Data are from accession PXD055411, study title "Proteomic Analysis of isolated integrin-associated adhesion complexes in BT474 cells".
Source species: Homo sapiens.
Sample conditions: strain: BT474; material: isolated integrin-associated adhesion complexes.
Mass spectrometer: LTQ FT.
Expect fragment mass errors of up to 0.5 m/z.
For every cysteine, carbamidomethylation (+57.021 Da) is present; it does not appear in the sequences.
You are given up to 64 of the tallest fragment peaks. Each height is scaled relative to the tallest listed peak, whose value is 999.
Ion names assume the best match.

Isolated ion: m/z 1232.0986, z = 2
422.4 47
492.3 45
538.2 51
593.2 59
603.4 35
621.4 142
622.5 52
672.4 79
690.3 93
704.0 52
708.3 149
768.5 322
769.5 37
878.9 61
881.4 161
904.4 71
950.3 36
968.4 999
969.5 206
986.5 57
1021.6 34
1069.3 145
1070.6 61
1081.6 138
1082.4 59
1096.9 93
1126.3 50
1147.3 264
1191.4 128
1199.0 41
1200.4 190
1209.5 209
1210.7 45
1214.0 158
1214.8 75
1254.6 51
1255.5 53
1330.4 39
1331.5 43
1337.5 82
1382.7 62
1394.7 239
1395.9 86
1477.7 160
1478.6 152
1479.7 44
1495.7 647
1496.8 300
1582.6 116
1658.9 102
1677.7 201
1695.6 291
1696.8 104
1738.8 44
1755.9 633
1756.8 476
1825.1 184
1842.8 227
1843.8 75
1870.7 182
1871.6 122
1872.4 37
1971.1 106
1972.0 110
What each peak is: y3+ 422.4; b5+ 492.3; b6+ 593.2; y5-H2O+ 603.4; y5+ 621.4; y5+ M+1 622.5; b7-H2O+ 690.3; b7+ 708.3; y6+ 768.5; y6+ M+1 769.5; y7+ 881.4; y8+ or b9+ 968.4; y17++ 986.5; b10+ 1069.3; y9+ 1081.6; y9+ M+1 1082.4; y19++ 1096.9; b11+ 1126.3; y20++ 1147.3; y10+ 1209.5; b12+ 1254.6; y11+ 1337.5; b13+ 1382.7; y12+ 1394.7; y12+ M+1 1395.9; b14-H2O+ or y13-H2O+ 1477.7; y13+ 1495.7; y13+ M+1 1496.8; b15+ 1582.6; y14+ 1658.9; b16-H2O+ 1677.7; b16+ 1695.6; y15-NH3+ 1738.8; y15+ 1755.9; y15+ M+1 1756.8; b17+ 1842.8; b17+ M+1 1843.8; y16+ 1870.7; y16+ M+1 1871.6; b18+ 1971.1
Candidate: AVTGYTDPYTGQQISLFQAMQK(ox)
Confidence in the match: 99%
Mods: oxidation on K22
Formula: C109H167N27O36S
Matched intensity: 78%
Taxon: Homo sapiens
Precursor neutral mass: 2462.183 Da
Stretches of unproven order: A1-V2, G4-Y5, I14-S15, M20-K22